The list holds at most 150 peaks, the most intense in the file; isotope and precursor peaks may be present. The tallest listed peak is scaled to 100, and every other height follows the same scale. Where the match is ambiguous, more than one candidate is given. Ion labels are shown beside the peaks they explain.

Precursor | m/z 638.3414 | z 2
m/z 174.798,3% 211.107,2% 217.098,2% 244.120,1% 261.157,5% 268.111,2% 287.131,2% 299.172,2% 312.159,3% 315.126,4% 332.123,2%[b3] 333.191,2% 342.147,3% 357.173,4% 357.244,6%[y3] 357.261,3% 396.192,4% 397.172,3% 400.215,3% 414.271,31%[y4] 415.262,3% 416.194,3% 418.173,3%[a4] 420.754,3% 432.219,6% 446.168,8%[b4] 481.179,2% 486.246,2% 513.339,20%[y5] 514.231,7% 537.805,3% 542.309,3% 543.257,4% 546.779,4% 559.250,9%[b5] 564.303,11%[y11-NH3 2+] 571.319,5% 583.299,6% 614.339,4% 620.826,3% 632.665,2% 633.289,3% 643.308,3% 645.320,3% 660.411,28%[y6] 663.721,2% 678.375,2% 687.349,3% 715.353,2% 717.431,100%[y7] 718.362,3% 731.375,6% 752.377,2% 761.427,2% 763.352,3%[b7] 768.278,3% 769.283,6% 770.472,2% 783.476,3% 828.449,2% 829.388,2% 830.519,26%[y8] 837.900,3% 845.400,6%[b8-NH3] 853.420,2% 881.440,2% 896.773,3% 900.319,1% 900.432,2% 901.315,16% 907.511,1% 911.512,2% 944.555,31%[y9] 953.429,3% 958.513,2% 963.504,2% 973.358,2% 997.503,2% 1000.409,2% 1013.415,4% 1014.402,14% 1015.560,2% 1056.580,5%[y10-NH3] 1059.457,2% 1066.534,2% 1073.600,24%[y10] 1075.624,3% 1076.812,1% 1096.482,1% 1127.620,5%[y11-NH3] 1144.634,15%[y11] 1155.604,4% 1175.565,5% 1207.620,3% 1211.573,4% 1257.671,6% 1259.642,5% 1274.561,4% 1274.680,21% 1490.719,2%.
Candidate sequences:
  MAENLGFVGPLK 0.99
Formula: C58H94N14O16S
Mass error: -0.8 ppm
Share of listed intensity explained: 54%
Bonds covered: 9 of 11
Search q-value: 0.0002
Source protein: Succinate--CoA ligase [GDP-forming] subunit beta, mitochondrial (SUCLG2, Q96I99)
Protein positions: 207-218

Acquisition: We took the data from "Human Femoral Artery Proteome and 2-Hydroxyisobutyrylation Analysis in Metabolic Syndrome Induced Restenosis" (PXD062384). Sample species: Homo sapiens. The digestion used trypsin. Run on timsTOF Pro. Charge deconvolution was applied to those fragments whose charge was readable.